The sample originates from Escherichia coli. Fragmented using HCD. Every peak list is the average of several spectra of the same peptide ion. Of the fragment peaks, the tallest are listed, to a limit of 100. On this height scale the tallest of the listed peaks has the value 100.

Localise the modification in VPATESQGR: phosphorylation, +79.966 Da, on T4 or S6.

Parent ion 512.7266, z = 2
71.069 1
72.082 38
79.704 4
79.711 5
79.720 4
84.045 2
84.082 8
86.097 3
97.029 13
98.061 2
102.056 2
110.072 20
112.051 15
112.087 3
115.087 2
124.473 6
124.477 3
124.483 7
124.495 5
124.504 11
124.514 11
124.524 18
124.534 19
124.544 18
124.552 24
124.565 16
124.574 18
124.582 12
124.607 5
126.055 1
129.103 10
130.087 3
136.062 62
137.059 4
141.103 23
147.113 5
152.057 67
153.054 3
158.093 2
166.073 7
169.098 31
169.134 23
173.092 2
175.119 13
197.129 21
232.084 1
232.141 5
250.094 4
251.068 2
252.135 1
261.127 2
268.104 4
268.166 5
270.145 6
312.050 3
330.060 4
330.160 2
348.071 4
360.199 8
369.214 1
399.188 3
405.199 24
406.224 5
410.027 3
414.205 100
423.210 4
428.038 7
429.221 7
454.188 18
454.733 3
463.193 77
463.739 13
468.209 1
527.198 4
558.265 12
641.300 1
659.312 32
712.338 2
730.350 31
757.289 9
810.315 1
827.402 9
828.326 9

The ion evidence from b4 at 369.214 and y4 at 527.198 matches a modified S6 and not a modification on T4. S6 bears the modification, and the peptide is VPATES(ph)QGR.

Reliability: firm, 99%
Fragment assignments: immonium V (72.082), immonium E-H2O (84.045), immonium E (102.056), immonium R-NH3 (112.087), internal-PA-CO (141.103), y1-NH3 (158.093), internal-PA (169.098), a2 (169.134), internal-AT (173.092), y1 (175.119), b2 (197.129), y2 (232.141), internal-PAT-H2O (252.135), b3 (268.166), internal-PAT (270.145), y6-H3PO4++ (330.160), y3 (360.199), b4 (369.214), internal-PATE (399.188), y8-H3PO4++ (414.205), y4-H3PO4 (429.221), y8-H2O++ (454.188), y8++ (463.193), precursor-H3PO4++ (463.739), y4 (527.198), y5-H3PO4 (558.265), y6-H3PO4 (659.312), y7-H3PO4 (730.350), y6 (757.289), y7-H2O (810.315), y8-H3PO4 (827.402), y7 (828.326)